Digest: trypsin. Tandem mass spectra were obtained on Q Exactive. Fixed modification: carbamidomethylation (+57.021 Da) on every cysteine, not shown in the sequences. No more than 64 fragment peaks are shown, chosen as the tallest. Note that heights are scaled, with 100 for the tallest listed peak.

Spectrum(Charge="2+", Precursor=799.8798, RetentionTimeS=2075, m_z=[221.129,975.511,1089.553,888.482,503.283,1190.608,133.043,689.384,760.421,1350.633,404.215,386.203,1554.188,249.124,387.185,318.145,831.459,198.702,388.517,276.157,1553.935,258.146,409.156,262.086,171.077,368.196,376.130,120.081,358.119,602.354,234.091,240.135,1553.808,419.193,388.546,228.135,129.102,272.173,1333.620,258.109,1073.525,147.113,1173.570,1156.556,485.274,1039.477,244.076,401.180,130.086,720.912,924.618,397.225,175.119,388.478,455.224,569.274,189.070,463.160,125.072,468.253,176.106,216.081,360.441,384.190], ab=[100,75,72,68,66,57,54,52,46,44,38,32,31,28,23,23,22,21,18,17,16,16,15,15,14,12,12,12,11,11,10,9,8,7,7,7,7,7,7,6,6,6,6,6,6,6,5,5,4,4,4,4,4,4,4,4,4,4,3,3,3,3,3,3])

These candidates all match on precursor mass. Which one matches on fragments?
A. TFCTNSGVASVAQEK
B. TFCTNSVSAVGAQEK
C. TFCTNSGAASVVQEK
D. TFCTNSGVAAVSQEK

TFCTNSGAASVVQEK, candidate C. For the b and y ions, the match counts are 11 for A, 10 for B, 15 for C and 11 for D.

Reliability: very high
Fragment assignments: 120.081 -> F immonium, 129.102 -> y1-18, 130.086 -> y1-17, 133.043 -> C(cam) immonium, 147.113 -> y1, 221.129 -> a2, 228.135 -> internal VQ, 234.091 -> internal CT-28, 244.076 -> internal CT-18, 249.124 -> b2, 258.109 -> internal QE, 258.146 -> y2-18, 262.086 -> internal CT, 276.157 -> y2, 358.119 -> internal CTN-18, 376.130 -> internal CTN, 386.203 -> y3-18, 387.185 -> y3-17, 404.215 -> y3, 409.156 -> b3, 463.160 -> internal CTNS, 485.274 -> y4-18, 503.283 -> y4, 602.354 -> y5, 689.384 -> y6, 760.421 -> y7, 831.459 -> y8, 888.482 -> y9, 975.511 -> y10, 1089.553 -> y11, 1173.570 -> y12-17, 1190.608 -> y12, 1350.633 -> y13